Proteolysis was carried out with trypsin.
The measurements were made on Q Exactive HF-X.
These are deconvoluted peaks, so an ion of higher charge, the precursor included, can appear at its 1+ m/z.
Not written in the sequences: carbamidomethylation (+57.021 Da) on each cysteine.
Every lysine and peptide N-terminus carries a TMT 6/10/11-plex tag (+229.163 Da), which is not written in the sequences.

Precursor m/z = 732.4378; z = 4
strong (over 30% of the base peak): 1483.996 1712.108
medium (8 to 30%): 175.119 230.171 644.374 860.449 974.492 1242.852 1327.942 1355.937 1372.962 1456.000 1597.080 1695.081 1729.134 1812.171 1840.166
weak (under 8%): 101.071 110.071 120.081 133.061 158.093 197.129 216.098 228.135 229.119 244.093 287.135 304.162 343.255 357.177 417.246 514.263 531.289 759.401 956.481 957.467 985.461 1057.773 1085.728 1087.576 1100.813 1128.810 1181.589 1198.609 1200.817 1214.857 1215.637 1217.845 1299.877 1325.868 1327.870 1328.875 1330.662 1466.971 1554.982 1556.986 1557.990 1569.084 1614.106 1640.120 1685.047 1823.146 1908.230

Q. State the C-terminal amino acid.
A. R = arginine.

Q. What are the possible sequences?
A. LKKANLQIDQINTDLNLER
Confidence: 99%

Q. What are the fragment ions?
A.
ion	m/z
imm. Q	101.071
y1-NH3	158.093
y1	175.119
internal-NT	216.098
internal-NL	228.135
internal-ID	229.119
intact tag	230.171
internal-DQ	244.093
y2-NH3	287.135
y2	304.162
b1	343.255
internal-QID	357.177
y3	417.246
y4-NH3	514.263
y4	531.289
y5	644.374
y6	759.401
y7	860.449
y8-H2O	956.481
y8-NH3	957.467
y8	974.492
b3	1057.773
y9	1087.576
a4	1100.813
b4	1128.810
y10-NH3	1198.609
a5	1214.857
y10	1215.637
b5	1242.852
a6	1327.942
y11	1330.662
b6	1355.937
a7	1456.000
b7-NH3	1466.971
b7	1483.996
a8	1569.084
b8	1597.080
b9-NH3	1695.081
b9	1712.108
a10	1812.171
b10-NH3	1823.146
b10	1840.166

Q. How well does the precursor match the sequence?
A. The mass error is 0.0 ppm, as the calculated m/z is 732.4378.

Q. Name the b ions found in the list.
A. b1, b3, b4, b5, b6, b7, b8, b9 and b10.

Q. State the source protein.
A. Myosin-9 (MYH9, P35579), residues 1752 to 1770.

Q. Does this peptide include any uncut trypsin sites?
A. 2 left uncut: after K2 and K3.